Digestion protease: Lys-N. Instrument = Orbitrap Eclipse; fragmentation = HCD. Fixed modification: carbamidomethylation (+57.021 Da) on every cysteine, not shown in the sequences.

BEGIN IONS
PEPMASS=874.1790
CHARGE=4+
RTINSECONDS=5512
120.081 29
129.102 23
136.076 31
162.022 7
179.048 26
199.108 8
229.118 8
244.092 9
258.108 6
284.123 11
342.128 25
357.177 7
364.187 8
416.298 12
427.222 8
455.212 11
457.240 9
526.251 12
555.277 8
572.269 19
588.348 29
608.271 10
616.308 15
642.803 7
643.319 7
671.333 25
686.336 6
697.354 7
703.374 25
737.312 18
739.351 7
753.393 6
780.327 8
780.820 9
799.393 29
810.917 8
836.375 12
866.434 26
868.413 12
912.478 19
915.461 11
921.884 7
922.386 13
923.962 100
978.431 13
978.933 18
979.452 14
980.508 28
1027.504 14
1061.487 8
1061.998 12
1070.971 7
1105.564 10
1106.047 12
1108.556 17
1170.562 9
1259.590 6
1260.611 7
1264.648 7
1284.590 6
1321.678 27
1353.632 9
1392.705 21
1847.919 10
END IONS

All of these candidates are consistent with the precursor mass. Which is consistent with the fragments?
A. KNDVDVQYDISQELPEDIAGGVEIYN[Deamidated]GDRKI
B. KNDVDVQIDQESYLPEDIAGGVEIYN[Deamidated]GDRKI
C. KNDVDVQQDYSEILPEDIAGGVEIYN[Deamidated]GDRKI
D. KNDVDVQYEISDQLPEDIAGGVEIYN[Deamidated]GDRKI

Best fit: B
Matches among the b and y ions: 17 for A, 23 for B, 17 for C and 17 for D.

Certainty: very strong
Peaks accounted for:
y_17(2+) 923.962
imm(Y) 136.076
y_5 588.348
b_7 799.393
y_18(2+) 980.508
y_12 1321.678
y_7 866.434
int. PED 342.128
y_6 703.374
b_6 671.333
y_13 1392.705
b_8 912.478
b_5 572.269
y_9 1108.556
y_17(3+) 616.308
b_9 1027.504
y_3 416.298
int. PEDIA 526.251
int. LPED 455.212
y_17-NH3(2+) 915.461
y_20(2+) 1105.564
int. DQ 244.092
b_4 457.240
b_12-H2O 1353.632
int. SYL 364.187
y_15(2+) 810.917
int. ID 229.118
int. QID 357.177
y_11 1264.648
b_11(2+) 642.803
b_12(2+) 686.336
y_14(2+) 753.393
int. QE 258.108
b_11 1284.590